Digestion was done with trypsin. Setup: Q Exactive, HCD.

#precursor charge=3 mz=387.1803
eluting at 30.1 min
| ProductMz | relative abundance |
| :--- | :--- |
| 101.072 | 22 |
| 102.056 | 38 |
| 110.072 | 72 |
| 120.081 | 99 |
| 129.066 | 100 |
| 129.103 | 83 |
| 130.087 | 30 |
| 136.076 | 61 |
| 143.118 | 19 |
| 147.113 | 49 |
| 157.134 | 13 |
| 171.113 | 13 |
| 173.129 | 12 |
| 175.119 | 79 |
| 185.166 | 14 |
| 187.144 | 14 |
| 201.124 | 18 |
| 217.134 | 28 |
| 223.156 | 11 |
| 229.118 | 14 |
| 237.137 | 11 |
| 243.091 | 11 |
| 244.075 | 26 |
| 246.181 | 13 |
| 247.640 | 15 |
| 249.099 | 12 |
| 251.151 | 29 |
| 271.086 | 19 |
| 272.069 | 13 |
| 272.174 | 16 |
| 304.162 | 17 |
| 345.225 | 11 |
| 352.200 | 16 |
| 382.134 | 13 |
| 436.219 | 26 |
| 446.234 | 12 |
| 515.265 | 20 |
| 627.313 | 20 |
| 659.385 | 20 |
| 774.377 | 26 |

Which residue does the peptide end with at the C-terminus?
That is lysine (K).

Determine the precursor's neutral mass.
Mass (neutral) 1158.519 Da, computed as (m/z − 1.00728) × 3.

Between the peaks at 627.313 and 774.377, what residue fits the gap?
Peak-to-peak difference 147.064; matches phenylalanine (F), residue mass 147.068.

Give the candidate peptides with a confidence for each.
1) QC(cam)PFDEHVK (99%)

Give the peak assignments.
a1: 101.072
E immonium: 102.056
H immonium: 110.072
F immonium: 120.081
y1-H2O: 129.103
y1-NH3: 130.087
y1: 147.113
y2: 246.181
y4-H2O^2: 247.640
b2-H2O: 271.086
b2-NH3: 272.069
int. DEH: 382.134
y7^2: 436.219
y5: 627.313
y6: 774.377

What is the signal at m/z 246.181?
The signal at m/z 246.181 is annotated y2: the last 2 residues (VK), charge 1+.

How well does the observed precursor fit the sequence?
The calculated m/z comes out at 387.1782, for an error of +5.4 ppm.

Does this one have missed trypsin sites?
None were missed.

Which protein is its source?
Albumin (ALB, P02769, Bos taurus), residues 57 to 65.